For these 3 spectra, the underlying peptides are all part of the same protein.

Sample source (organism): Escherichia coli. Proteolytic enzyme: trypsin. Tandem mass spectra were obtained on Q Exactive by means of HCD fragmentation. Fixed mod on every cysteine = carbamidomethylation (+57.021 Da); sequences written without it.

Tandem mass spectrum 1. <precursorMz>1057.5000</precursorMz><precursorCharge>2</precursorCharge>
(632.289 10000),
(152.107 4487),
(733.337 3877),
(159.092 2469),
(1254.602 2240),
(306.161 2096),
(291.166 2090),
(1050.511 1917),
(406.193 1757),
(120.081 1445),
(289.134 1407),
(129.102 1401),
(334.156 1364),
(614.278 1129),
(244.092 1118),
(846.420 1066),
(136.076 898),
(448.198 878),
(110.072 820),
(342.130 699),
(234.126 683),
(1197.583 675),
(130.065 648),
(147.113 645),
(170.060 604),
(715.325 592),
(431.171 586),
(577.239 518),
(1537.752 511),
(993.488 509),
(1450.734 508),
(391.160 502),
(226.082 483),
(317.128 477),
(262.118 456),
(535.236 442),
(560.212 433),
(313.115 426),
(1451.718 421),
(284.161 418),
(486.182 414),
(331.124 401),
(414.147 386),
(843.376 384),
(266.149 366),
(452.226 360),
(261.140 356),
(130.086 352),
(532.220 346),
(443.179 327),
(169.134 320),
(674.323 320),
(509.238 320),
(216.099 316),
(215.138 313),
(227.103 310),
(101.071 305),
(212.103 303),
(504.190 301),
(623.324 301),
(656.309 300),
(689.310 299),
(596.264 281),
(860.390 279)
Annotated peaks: 147.11 (y1); 291.17 (y3); 406.19 (y4); 535.24 (y5); 632.29 (y6); 733.34 (y7); 846.42 (y8); 993.49 (y9); 1050.51 (y10); 1197.58 (y11); 1254.60 (y12); 1450.73 (y13); 1537.75 (y14); 334.16 (b2); 448.20 (b3); 577.24 (b4); 860.39 (b6); 129.10 (y1-H2O); 130.09 (y1-NH3); 614.28 (y6-H2O); 715.33 (y7-H2O); 431.17 (b3-NH3); 560.21 (b4-NH3); 843.38 (b6-NH3); 306.16 (a2); 215.14 (internal IT); 216.10 (internal NE-CO); 226.08 (internal NE-H2O); 227.10 (internal PE); 234.13 (internal FN-CO); 244.09 (internal NE); 262.12 (internal FN); 266.15 (internal SK[Crotonyl]-H2O); 284.16 (internal SK[Crotonyl]); 313.12 (internal NES-H2O); 331.12 (internal NES); 342.13 (internal PED); 391.16 (internal FNE); 443.18 (internal TPED); 486.18 (internal PEDGS); 120.08 (immonium F); 159.09 (immonium W)
Call: WFNESK[Crotonyl]GFGFITPEDGSK [very high]

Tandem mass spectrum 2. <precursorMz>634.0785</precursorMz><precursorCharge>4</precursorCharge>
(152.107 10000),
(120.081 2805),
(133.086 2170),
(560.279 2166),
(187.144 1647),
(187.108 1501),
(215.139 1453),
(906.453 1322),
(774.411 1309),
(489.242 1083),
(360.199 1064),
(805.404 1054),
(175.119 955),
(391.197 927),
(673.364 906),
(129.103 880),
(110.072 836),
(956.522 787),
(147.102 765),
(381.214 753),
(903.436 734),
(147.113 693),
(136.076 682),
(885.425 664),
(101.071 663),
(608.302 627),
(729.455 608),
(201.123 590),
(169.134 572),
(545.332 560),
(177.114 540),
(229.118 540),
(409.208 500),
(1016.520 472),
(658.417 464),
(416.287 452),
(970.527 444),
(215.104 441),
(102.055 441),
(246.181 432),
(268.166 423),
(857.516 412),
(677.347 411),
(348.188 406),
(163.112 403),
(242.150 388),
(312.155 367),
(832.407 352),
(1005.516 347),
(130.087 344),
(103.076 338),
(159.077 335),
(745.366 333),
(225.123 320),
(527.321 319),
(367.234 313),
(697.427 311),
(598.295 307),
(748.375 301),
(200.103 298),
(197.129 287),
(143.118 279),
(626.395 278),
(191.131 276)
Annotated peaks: 175.12 (y1); 360.20 (y3); 489.24 (y4); 560.28 (y5); 673.36 (y6); 774.41 (y7); 970.53 (y8); 215.10 (b2); 598.30 (b5); 745.37 (b6); 832.41 (b7); 903.44 (b8); 1016.52 (b9); 885.43 (b8-H2O); 187.11 (a2); 101.07 (immonium Q); 102.06 (immonium E); 110.07 (immonium H); 120.08 (immonium F)
Call: DVFVHFSAIQTNGFK[Crotonyl]TLAEGQR [very high]

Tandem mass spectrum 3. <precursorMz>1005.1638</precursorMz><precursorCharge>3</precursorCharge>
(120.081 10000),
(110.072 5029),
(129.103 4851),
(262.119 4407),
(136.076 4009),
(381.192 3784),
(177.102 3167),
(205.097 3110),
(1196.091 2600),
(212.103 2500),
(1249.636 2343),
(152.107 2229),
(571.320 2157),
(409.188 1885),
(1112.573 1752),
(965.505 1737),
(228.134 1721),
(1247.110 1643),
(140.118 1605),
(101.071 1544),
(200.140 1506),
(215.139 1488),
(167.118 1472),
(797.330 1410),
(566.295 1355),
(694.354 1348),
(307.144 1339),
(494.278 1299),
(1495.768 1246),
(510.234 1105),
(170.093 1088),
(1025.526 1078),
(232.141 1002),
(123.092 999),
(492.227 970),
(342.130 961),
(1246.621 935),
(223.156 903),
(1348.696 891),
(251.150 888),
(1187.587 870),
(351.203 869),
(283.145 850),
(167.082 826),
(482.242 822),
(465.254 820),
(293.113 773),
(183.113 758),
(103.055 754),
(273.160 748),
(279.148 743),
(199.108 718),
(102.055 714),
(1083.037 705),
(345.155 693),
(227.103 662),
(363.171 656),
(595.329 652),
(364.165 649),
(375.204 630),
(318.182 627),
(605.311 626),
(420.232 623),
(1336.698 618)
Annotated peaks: 351.20 (y3); 566.30 (y5); 694.35 (y6); 965.51 (y9); 1112.57 (y10); 1249.64 (y11); 1348.70 (y12); 1495.77 (y13); 1025.53 (y18(2+)); 1083.04 (y19(2+)); 1196.09 (y21(2+)); 1246.62 (y22(2+)); 205.10 (b2); 262.12 (b3); 409.19 (b4); 129.10 (y1-H2O); 605.31 (b6-H2O); 177.10 (a2); 381.19 (a4); 199.11 (internal TP); 215.14 (internal IT); 227.10 (internal PE); 318.18 (internal GFI); 342.13 (internal PED); 465.25 (internal FGFI); 101.07 (immonium Q); 102.06 (immonium E); 110.07 (immonium H); 120.08 (immonium F)
Call: GFGFITPEDGSK[Crotonyl]DVFVHFSAIQTNGFK [very high]

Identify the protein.
Cold shock-like protein CspE (cspE, P0A974).

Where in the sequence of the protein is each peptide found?
WFNESKGFGFITPEDGSK (10-27), GFGFITPEDGSKDVFVHFSAIQTNGFK (16-42), DVFVHFSAIQTNGFKTLAEGQR (28-49).

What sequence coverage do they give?
Residue count: 40 covered of 69 total (58%).